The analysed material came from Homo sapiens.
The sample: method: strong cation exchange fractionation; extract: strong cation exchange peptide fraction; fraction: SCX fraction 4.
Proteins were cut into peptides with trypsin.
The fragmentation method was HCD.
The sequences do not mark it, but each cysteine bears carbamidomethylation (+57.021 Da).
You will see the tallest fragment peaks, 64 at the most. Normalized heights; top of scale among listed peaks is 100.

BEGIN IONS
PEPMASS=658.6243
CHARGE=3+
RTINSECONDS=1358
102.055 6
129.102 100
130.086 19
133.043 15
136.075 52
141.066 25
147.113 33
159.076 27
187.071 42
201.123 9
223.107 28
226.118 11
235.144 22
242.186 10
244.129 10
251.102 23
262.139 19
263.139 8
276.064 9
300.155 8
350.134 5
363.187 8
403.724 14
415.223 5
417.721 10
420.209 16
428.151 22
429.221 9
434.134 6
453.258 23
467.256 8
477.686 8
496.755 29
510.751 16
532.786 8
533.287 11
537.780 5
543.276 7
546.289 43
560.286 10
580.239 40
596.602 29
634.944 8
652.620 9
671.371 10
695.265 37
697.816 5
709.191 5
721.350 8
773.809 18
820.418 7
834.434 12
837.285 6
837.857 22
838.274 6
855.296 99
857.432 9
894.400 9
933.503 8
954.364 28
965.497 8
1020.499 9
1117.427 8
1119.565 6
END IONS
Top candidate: ADLKDKGEYVCDCGTDK
Assignment confidence: secure, 99%
Modified residues: only the fixed ones; Chemical formula: C80H128N22O32S2; Monoisotopic mass: 1972.8506 Da; Precursor error: +0.2 ppm; Bond coverage: 15 of 16; Source protein: Titin (TTN, Q8WZ42); Taxon: Homo sapiens; Observed mass: 1972.851 Da; Order taken from the database: G7-E8
Explained peaks:
102.055 imm E
129.102 y1-H2O+
130.086 y1-NH3+
133.043 imm C(cam)
136.075 imm Y
147.113 y1+
159.076 a2+
187.071 b2+
242.186 int(LK)
244.129 y2-H2O+
262.139 y2+
263.139 b5-H2O++
276.064 int(CD)
300.155 b3+
350.134 int(GEY)
363.187 y3+
420.209 y4+
428.151 y7++
429.221 b8++
434.134 int(DCGT)
477.686 y8++
510.751 b9++
543.276 b5+
560.286 b10++
580.239 y5+
596.602 y15+++
634.944 y16+++
652.620 precursor-H2O+++
671.371 b6+
695.265 y6+
697.816 b12++
773.809 y13++
837.285 y7-H2O+
837.857 y14++
838.274 y7-NH3+
855.296 y7+
857.432 b8+
894.400 y15++
954.364 y8+
1020.499 b9+
1117.427 y9+
1119.565 b10+